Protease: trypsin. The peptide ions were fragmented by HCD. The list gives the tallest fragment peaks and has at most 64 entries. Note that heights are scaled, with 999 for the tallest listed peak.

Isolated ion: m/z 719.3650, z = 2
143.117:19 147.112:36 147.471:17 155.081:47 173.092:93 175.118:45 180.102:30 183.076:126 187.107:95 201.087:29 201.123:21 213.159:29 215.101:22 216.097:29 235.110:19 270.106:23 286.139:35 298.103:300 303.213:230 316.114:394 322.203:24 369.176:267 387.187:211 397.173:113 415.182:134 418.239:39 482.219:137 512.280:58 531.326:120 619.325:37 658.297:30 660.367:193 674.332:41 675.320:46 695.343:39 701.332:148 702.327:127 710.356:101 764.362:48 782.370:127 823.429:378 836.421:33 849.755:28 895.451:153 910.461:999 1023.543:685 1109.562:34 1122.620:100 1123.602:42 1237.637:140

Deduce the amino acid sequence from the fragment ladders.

The precursor appears at m/z 719.3650 with charge 2+; its neutral mass is 1436.715 Da.

The y series goes from the C-terminus, and its starting value is water plus a proton (19.018):
y1 147.112: +128.094 = K
y2 303.213: +156.101 = R
y3 418.239: +115.026 = D
y4 531.326: +113.087 = L/I
y5 660.367: +129.041 = E
y6 823.429: +163.062 = Y
y7 910.461: +87.032 = S
y8 1023.543: +113.082 = L/I
y9 1122.620: +99.077 = V
y10 1237.637: +115.017 = D
Spacing between the final y ion and MH+: 200.09 = a gap that fits A + E (order open)

b ions: N-terminus first, starting mass one proton (1.007):
b2 201.087: +200.080 = a gap that fits A + E (order open)
b3 316.114: +115.027 = D
b4 415.182: +99.068 = V

The steps fix <200.080>DVLSYELDRK, where a mass stands for residues that they leave open. L is written for L/I.

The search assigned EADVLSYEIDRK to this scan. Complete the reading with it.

Gap 200.080 -> EA (200.080)
Whole peptide: calculated 1436.715 Da, measured 1436.715.

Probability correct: 99%
Peak annotations: {"147.112": "y_1", "303.213": "y_2", "418.239": "y_3", "531.326": "y_4", "660.367": "y_5", "823.429": "y_6", "910.461": "y_7", "1023.543": "y_8", "512.280": "y_8++", "1122.620": "y_9", "1237.637": "y_10", "619.325": "y_10++", "201.087": "b_2", "316.114": "b_3", "415.182": "b_4", "183.076": "b_2-H2O", "298.103": "b_3-H2O", "397.173": "b_4-H2O", "173.092": "a_2", "387.187": "a_4", "710.356": "prec-H2O++", "187.107": "int. DV-CO", "201.123": "int. LS", "213.159": "int. VL", "215.101": "int. DV", "286.139": "int. ADV"}